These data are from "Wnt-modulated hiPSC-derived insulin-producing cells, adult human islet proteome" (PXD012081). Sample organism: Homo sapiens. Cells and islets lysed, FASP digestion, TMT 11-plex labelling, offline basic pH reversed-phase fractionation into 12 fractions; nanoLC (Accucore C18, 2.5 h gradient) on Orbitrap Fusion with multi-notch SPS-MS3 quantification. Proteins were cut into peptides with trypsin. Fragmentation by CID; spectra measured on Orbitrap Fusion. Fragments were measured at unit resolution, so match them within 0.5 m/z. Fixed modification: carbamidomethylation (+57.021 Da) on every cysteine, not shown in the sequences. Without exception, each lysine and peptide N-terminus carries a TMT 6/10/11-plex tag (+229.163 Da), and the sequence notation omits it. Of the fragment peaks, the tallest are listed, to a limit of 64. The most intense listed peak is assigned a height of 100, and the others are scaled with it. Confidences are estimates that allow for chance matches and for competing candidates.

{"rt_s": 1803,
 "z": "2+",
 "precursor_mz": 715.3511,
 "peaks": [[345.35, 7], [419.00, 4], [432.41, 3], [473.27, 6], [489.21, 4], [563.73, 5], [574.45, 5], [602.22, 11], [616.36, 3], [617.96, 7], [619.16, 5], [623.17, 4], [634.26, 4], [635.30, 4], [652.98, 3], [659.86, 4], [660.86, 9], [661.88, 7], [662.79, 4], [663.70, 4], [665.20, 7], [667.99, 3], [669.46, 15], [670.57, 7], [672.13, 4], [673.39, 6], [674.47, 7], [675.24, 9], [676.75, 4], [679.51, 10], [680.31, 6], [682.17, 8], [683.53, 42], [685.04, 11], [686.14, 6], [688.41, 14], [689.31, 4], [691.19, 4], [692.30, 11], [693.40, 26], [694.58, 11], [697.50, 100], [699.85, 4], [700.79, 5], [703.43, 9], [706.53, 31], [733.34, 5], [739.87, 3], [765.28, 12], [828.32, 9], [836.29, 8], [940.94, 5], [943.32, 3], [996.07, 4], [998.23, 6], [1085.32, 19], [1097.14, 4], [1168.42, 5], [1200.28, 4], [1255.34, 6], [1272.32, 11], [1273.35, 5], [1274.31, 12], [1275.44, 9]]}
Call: DSGLYACTASR, near certain, 99%
Modified residues: only the fixed ones | Formula: C56[13C]4H97N16[15N]O21S | Cleavages seen: 8 of 10 | Taxon: Homo sapiens | Order taken from the database: C7-A9
Fragment assignments: 489.21 = b3; 602.22 = b4; 665.20 = y6; 706.53 = precursor-H2O^2; 765.28 = b5; 828.32 = y7; 836.29 = b6; 998.23 = y9; 1085.32 = y10; 1168.42 = b9; 1255.34 = b10